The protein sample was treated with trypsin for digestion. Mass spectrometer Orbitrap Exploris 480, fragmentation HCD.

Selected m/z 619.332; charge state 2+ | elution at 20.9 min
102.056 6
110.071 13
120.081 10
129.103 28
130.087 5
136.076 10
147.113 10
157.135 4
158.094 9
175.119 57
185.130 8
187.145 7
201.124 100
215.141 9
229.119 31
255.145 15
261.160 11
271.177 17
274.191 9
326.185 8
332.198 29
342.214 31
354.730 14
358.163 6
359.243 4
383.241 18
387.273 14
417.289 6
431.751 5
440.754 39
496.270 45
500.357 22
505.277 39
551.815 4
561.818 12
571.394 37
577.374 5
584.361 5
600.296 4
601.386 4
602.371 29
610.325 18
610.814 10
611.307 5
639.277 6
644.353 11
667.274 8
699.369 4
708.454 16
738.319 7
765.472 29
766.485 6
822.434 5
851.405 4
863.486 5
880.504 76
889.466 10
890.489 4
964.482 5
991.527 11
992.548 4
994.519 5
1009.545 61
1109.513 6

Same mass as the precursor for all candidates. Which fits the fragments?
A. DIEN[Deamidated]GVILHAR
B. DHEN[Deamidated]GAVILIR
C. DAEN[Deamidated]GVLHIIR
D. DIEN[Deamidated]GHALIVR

It is D, DIEN[Deamidated]GHALIVR. b and y ions matched: 12 for A, 2 for B, 2 for C and 18 for D.

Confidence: 0.99
Fragment annotation: 175.119 (y(1)), 274.191 (y(2)), 387.273 (y(3)), 500.357 (y(4)), 571.394 (y(5)), 708.454 (y(6)), 354.730 (y(6)++), 765.472 (y(7)), 383.241 (y(7)++), 880.504 (y(8)), 440.754 (y(8)++), 1009.545 (y(9)), 505.277 (y(9)++), 561.818 (y(10)++), 229.119 (b(2)), 358.163 (b(3)), 667.274 (b(6)), 964.482 (b(9)), 158.094 (y(1)-NH3), 863.486 (y(8)-NH3), 991.527 (y(9)-H2O), 496.270 (y(9)-H2O++), 201.124 (a(2)), 639.277 (a(6)), 610.325 (precursor-H2O++), 610.814 (precursor-NH3++), 157.135 (int. AL-CO), 185.130 (int. AL), 102.056 (imm. E), 110.071 (imm. H)